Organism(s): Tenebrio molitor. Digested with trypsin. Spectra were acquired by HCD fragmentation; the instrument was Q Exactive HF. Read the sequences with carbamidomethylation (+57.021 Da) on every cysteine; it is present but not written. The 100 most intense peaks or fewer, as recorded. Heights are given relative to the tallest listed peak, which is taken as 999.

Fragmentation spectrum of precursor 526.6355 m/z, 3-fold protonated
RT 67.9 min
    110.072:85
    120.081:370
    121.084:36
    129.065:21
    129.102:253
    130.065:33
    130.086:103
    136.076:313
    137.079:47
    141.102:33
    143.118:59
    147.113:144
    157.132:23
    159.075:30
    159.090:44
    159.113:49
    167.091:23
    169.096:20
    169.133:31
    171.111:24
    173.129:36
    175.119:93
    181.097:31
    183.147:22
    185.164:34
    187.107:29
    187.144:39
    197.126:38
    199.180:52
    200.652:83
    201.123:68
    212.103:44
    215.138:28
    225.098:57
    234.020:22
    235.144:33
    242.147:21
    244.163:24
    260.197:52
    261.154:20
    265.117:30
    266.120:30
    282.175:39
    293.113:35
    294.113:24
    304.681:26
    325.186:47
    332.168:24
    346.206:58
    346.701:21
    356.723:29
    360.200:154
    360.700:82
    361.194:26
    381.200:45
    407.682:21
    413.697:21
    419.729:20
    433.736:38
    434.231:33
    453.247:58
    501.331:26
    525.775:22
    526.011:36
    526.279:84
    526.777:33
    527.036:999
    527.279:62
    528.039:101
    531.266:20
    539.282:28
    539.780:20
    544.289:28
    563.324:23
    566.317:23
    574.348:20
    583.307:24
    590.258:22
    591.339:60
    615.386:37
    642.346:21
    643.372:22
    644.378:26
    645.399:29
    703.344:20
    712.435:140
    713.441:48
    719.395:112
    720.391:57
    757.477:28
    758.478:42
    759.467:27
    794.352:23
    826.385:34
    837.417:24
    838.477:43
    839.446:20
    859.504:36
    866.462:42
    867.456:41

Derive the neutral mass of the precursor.
Subtract 1.00728 from the m/z and multiply the result by 3: 1576.885 Da.

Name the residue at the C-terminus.
The residue is lysine (K).

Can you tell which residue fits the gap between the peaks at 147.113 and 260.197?
The separation is 113.084, consistent with leucine or isoleucine (L/I) at residue mass 113.084.

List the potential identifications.
#1 SHRPLQFPNLQIK: 0.99

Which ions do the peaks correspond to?
imm. H	110.072
imm. F	120.081
imm. F isotope	121.084
y1-H2O+	129.102
y1-NH3+	130.086
y1+	147.113
b2+	225.098
y2+	260.197
internal-PNL	325.186
y6++	356.723
b6++	360.200
b6++ isotope	360.700
b3+	381.200
b7++	433.736
internal-PNLQ	453.247
b9++	539.282
b9++ isotope	539.780
b5+	591.339
y5+	615.386
y6+	712.435
y6+ isotope	713.441
b6+	719.395
y7+	859.504
b7+	866.462

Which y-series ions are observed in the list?
y1, y2, y5, y6 and y7.

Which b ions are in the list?
b2, b3, b5, b6, b7 and b9.

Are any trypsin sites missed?
No, none.

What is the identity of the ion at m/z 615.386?
The peak at m/z 615.386 belongs to y5+, i.e. the last 5 residues (NLQIK), charge 1+.